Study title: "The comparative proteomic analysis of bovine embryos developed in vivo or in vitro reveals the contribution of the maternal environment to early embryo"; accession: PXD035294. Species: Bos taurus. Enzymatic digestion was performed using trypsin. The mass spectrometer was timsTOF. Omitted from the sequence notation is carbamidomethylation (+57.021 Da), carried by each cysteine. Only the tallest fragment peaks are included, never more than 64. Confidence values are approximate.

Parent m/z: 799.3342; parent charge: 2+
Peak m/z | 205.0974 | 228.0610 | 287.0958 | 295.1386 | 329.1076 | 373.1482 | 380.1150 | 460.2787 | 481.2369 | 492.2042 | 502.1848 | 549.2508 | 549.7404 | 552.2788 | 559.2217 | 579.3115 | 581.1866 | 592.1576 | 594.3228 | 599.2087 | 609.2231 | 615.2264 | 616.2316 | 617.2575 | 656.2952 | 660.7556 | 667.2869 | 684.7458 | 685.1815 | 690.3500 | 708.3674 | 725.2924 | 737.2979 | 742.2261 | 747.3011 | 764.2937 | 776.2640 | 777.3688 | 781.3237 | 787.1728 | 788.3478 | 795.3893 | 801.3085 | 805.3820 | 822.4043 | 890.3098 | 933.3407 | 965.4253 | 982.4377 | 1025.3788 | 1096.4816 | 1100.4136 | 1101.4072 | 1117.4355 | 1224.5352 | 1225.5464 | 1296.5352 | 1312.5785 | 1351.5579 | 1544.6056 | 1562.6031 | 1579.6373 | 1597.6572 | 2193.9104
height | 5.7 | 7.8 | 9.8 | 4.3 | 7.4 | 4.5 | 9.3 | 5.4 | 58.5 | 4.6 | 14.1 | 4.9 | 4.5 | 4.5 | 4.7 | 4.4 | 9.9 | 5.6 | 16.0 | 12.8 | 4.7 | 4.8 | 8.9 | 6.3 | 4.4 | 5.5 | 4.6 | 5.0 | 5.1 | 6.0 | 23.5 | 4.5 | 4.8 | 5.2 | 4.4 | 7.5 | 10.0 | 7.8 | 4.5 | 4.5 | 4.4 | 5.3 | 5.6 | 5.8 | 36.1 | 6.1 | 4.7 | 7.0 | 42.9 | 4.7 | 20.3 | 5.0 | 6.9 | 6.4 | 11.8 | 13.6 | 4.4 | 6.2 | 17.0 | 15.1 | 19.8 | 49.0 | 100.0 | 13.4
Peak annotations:
287.0958	b3
481.2369	y4
502.1848	b5
594.3228	y5
599.2087	b6-NH3
616.2316	b6
656.2952	y11 2+
708.3674	y6
776.2640	b7
805.3820	y7-NH3
822.4043	y7
890.3098	b8
965.4253	y8-NH3
982.4377	y8
1096.4816	y9
1100.4136	b10-NH3
1117.4355	b10
1224.5352	y10
1225.5464	y10 isotope
1351.5579	y12-NH3
1597.6572	parent
Best hit: NDGSQNCNNLGNYK
How sure: very high
Modifications: only the fixed ones
Calculated monoisotopic mass: 1596.6587 Da
Error: -3.0 ppm
Bond coverage: 8 of 13
Protein: Heterogeneous nuclear ribonucleoproteins A2/B1 (LOC538435, A0A3Q1NDV9)
Species: Bos taurus
Order taken from the database: N1-G3, G11-K14